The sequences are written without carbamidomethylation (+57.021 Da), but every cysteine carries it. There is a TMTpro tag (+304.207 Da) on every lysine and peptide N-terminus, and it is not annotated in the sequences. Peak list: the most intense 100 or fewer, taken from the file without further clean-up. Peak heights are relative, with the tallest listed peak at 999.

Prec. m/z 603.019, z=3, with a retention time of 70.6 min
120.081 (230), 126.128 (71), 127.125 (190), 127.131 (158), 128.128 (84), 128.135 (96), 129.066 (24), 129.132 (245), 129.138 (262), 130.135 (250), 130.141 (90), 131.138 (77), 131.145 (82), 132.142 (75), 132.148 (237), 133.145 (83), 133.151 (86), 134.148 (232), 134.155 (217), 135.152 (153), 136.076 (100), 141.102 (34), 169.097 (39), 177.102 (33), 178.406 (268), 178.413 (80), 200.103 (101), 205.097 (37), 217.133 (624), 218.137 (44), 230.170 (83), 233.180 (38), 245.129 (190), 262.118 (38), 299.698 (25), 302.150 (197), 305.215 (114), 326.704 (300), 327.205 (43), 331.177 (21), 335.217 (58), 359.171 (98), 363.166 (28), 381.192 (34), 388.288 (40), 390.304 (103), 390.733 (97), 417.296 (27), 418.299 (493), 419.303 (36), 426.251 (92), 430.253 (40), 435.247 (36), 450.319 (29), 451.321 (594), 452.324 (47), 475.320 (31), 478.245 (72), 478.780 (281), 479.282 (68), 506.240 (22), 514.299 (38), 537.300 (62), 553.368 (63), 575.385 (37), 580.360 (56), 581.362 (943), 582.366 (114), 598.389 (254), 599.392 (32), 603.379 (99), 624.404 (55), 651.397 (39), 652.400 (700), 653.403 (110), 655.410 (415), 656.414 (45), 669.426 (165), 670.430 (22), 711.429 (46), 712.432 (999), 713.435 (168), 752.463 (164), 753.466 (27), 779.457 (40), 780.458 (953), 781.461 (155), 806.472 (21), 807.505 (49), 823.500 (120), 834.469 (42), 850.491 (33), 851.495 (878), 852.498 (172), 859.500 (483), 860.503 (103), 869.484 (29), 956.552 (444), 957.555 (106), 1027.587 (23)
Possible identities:
#1 LYAQAPFGGFK - 99%
Modified residues: only the fixed ones
Formula: C75[13C]14H133N15[15N]4O20
Calculated monoisotopic mass: 1806.0325 Da
Intensity explained: 87%
Bonds covered: 10 of 10
From protein: Retinaldehyde dehydrogenase 3 (ALDH1A3, P47895)
Protein positions: 471-481
Stretches of unproven order: none
Annotation: y4 712.432, b4 780.458, b2 581.362, b5 851.495, b3 652.400, int. PF-CO 217.133, y1 451.321, b1 418.299, y5 859.500, y6 956.552, y3 655.410, y6^2+ 478.780, tag reporter 129.138, y2 598.389, tag reporter 130.135, tag reporter 129.132, tag reporter 132.148, tag reporter 134.148, F immonium 120.081, tag reporter 134.155, int. PFG 302.150, tag reporter 127.125, int. PF 245.129, b5 M+1 852.498, y4 M+1 713.435, a4 752.463, tag reporter 127.131, b4 M+1 781.461, tag reporter 135.152, a5 823.500, b2 M+1 582.366, whole tag 305.215, b3 M+1 653.403, y6 M+1 957.555, a1 390.304, y5 M+1 860.503, int. AQ 200.103, Y immonium 136.076, int. PFGG 359.171, tag reporter 128.135, tag reporter 130.141, tag reporter 133.151, tag reporter 128.128, tag reporter 133.145, tag reporter 131.145, tag reporter 131.138, tag reporter 132.142, tag reporter 126.128, y6^2+ M+1 479.282, a2 553.368, a3 624.404, y1 M+1 452.324, y3 M+1 656.414, int. PF-CO M+1 218.137, b5-NH3 834.469, y5^2+ 430.253, int. AP 169.097, int. FGG 262.118, y7^2+ 514.299, int. FG 205.097, b1 M+1 419.303, int. AP-CO 141.102, int. FG-CO 177.102, y2 M+1 599.392, int. YAQ 363.166, a4 M+1 753.466, y2^2+ 299.698, y7 1027.587, int. PFGGF 506.240

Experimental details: Sample species: Homo sapiens. Conditions of this sample: strain: HCT116; material: cell lysate; extract: soluble fraction after 48-58 °C heat gradient; multiplexed treatments: water control, O-acetyl-ADP-ribose, ADP-ribose, nicotinamide, NAD, AMP (1 mM each). Peptides were produced with trypsin as the protease. Acquisition: HCD on Orbitrap Fusion Lumos.